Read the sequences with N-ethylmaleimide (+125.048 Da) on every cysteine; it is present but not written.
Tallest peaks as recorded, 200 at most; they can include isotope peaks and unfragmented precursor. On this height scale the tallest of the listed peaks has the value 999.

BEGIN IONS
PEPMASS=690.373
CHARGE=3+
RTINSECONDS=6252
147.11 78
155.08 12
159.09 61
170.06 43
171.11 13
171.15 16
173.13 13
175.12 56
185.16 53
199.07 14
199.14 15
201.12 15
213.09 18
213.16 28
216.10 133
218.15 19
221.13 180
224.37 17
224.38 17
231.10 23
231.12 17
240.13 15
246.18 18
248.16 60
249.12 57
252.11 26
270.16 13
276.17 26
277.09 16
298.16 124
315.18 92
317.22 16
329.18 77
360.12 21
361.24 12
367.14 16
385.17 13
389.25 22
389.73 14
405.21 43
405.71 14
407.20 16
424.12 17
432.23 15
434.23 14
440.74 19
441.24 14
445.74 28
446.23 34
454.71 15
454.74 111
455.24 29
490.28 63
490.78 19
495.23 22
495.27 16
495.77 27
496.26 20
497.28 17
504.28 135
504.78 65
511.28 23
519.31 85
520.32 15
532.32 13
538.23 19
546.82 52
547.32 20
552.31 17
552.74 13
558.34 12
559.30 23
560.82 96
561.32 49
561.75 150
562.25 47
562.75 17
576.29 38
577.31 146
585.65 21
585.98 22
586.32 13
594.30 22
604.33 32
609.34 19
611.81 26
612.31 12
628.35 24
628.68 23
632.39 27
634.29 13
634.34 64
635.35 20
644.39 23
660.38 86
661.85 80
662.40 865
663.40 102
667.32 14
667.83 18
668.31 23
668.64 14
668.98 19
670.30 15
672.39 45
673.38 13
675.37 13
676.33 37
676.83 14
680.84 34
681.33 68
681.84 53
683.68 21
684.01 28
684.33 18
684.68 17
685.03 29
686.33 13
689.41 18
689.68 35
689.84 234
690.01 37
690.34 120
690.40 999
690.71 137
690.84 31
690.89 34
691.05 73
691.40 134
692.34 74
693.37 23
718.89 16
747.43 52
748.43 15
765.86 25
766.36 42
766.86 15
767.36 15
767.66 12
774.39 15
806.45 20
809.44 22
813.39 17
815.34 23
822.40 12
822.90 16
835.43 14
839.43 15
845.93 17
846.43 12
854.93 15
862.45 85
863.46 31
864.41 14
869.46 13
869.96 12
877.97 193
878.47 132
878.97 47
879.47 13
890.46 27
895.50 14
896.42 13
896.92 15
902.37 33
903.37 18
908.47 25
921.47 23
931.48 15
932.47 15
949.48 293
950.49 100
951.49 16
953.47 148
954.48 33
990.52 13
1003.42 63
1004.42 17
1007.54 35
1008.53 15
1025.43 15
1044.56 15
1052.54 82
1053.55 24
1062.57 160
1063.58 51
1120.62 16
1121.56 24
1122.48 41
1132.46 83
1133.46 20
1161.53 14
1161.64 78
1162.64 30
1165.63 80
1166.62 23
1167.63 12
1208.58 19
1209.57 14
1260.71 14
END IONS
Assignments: 147.11 = y1; 248.16 = y2; 361.24 = y3; 519.31 = y5; 634.34 = y6; 747.43 = y7; 862.45 = y8; 949.48 = y9; 1062.57 = y10; 1161.64 = y11; 1260.71 = y12; 809.44 = y15²⁺; 877.97 = y16²⁺; 585.65 = y16³⁺; 628.35 = y17³⁺; 315.18 = b2; 405.21 = b6²⁺; 908.47 = b7; 454.74 = b7²⁺; 1007.54 = b8; 504.28 = b8²⁺; 1120.62 = b9; 560.82 = b9²⁺; 604.33 = b10²⁺; 661.85 = b11²⁺; 854.93 = b15²⁺; 931.48 = y9-H2O; 1044.56 = y10-H2O; 298.16 = b2-NH3; 434.23 = b3-H2O; 890.46 = b7-H2O; 445.74 = b7-H2O²⁺; 446.23 = b7-NH3²⁺; 990.52 = b8-NH3; 495.27 = b8-H2O²⁺; 495.77 = b8-NH3²⁺; 552.31 = b9-NH3²⁺; 845.93 = b15-H2O²⁺; 367.14 = internal HND; 495.23 = internal KHND; 159.09 = immonium W; 405.71 = b6²⁺ 13C; 455.24 = b7²⁺ 13C; 496.26 = b8-NH3²⁺ 13C; 504.78 = b8²⁺ 13C; 520.32 = y5 13C; 561.32 = b9²⁺ 13C; 585.98 = y16³⁺ 13C; 586.32 = y16³⁺ 13C2; 628.68 = y17³⁺ 13C; 635.35 = y6 13C; 748.43 = y7 13C; 846.43 = b15-H2O²⁺ 13C; 863.46 = y8 13C; 878.47 = y16²⁺ 13C; 878.97 = y16²⁺ 13C2; 879.47 = y16²⁺ 13C3; 950.49 = y9 13C; 951.49 = y9 13C2; 1063.58 = y10 13C; 1162.64 = y11 13C
Proposed peptide: WKHNDKVVISDIDGTITK - confident
Mods: none
Calculated monoisotopic mass: 2068.0953 Da
Share of listed intensity explained: 32%
Measured neutral mass: 2068.097 Da
Residues whose order the peaks leave open: N4-K6, G14-T15
Probable co-eluting peptide: TFETSGGYCYK, charge 2, m/z 690.79; its peaks: 249.12 = b2; 538.23 = y3; 815.34 = y6; 902.37 = y7; 1003.42 = y8; 1132.46 = y9

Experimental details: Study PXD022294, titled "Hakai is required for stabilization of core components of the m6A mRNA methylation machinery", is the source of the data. This sample is of Drosophila melanogaster origin. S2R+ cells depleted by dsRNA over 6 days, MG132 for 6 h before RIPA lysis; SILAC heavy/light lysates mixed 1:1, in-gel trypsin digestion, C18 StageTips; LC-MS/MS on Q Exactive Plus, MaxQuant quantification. Experimental condition: strain: S2R+; material: cells; genotype: control knockdown (lacZ dsRNA). Protein digestion was performed with trypsin. MS2 spectra: HCD, acquired on Q Exactive Plus.